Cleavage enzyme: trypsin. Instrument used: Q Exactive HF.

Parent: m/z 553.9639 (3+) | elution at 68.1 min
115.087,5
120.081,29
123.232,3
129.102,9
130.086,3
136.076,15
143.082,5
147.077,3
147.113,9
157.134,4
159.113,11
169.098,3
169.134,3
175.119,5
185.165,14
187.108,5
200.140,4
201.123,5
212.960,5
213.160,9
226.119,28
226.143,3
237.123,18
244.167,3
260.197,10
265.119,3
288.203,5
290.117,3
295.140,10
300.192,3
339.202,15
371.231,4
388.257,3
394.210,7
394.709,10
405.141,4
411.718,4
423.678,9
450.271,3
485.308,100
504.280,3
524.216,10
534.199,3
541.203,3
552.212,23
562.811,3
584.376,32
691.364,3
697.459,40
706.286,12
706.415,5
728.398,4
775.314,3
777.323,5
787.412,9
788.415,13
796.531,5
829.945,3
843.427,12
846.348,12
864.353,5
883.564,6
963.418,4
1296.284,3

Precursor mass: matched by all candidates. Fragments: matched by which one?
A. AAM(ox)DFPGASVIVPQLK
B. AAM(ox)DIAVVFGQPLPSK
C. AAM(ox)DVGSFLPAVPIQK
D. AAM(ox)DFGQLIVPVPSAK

Candidate A.

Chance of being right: 0.99
Peak identities:
115.087	a2
120.081	imm. F
129.102	y1-H2O
130.086	y1-NH3
143.082	b2
147.113	y1
159.113	int(SV-CO)
169.098	int(SV-H2O)
185.165	int(VI-CO)
187.108	int(SV)
213.160	int(VI)
226.119	b3-CH4SO
260.197	y2
290.117	b3
300.192	int(SVI)
339.202	int(PQL)
371.231	y3-NH3
388.257	y3
405.141	b4
485.308	y4
524.216	a5
534.199	b5-H2O
552.212	b5
584.376	y5
697.459	y6
706.286	b7
777.323	b8
796.531	y7
846.348	b9-H2O
864.353	b9
883.564	y8
963.418	b10